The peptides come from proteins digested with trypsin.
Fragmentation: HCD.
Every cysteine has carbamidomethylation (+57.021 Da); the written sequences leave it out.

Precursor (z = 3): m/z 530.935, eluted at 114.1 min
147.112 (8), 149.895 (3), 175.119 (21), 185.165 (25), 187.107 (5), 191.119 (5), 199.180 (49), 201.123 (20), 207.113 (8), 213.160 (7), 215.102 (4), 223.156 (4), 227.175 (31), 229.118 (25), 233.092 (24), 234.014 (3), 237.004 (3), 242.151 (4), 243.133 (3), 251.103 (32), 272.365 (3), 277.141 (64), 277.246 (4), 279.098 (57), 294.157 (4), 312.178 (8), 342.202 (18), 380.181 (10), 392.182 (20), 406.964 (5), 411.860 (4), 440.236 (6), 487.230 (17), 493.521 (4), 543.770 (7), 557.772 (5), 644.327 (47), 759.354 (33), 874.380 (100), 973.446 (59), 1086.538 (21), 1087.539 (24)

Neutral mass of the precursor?
1589.783 Da, which is the difference m/z − 1.00728 multiplied by 3.

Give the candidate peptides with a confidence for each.
YDLLIVDDGFQHR [confident]

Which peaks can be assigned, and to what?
{"874.38": "y7", "973.45": "y8", "279.10": "b2", "199.18": "int LL-CO", "644.33": "y5", "759.35": "y6", "251.10": "a2", "227.18": "int LL", "229.12": "int DL", "185.17": "int IV-CO", "1087.54": "y9 isotope", "1086.54": "y9", "175.12": "y1", "392.18": "b3", "201.12": "int DL-CO", "342.20": "int DLL", "487.23": "y8++", "380.18": "y6++", "312.18": "y2", "213.16": "int IV", "543.77": "y9++", "440.24": "y3", "187.11": "int VD-CO", "215.10": "int VD", "294.16": "y4++"}

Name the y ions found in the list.
y1, y2, y3, y4, y5, y6, y7, y8 and y9.

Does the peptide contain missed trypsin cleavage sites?
Zero.

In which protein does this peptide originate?
Tetraacyldisaccharide 4'-kinase (lpxK, Q6MMX4, Bdellovibrio bacteriovorus), residues 131 to 143.

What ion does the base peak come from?
That's y7 at m/z 874.380, in other words the last 7 residues (DDGFQHR), charge 1+.